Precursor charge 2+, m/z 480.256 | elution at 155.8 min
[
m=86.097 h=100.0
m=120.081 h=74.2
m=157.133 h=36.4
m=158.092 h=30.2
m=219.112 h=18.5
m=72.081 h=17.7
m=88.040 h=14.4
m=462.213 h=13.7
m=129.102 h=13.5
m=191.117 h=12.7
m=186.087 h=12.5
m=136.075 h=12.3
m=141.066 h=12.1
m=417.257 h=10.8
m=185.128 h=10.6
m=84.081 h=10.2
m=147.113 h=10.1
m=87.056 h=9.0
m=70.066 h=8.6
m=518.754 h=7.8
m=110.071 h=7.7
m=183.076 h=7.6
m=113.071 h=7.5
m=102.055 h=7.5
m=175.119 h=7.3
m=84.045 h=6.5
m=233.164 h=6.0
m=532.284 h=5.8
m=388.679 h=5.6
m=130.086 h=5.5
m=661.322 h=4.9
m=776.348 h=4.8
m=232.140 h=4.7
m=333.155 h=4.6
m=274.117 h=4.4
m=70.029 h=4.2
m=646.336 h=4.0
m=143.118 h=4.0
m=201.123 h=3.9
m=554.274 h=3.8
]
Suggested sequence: (ac)-SALQEEIK
How sure: 0.90
Formula: C41H70N10O16
Calculated mass: 958.4971 Da
Bonds covered: 2 of 7
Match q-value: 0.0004
Source protein: DUF4440 domain-containing protein (TRIADDRAFT_63889, B3RW04)
Residues: 2-9
Precursor neutral mass: 958.497 Da
Stretches of unproven order: S1-L3, Q4-I7
Peak identities: 84.045 = Imm-E-H2O, 84.081 = Imm-K-NH3, 86.097 = Imm-L/I, 102.055 = a1, 129.102 = y1-H2O, 130.086 = y1-NH3, 147.113 = y1, 183.076 = b2-H2O, 646.336 = y5
Probable second peptide in the scan: NAFALFDEDGKGR/3 at m/z 480.57, with 175.119 = y1, 186.087 = b2, 232.140 = y2, 333.155 = b3, 417.257 = y4, 532.284 = y5, 661.322 = y6, 776.348 = y7

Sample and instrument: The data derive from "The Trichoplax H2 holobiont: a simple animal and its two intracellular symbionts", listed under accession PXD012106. Sample origin: Trichoplax sp. H2. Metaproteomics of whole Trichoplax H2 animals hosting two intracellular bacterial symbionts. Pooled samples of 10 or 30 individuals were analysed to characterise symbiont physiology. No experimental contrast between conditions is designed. Conditions of this sample: material: whole animals. Protein cleavage by trypsin. Instrument: Q Exactive, HCD.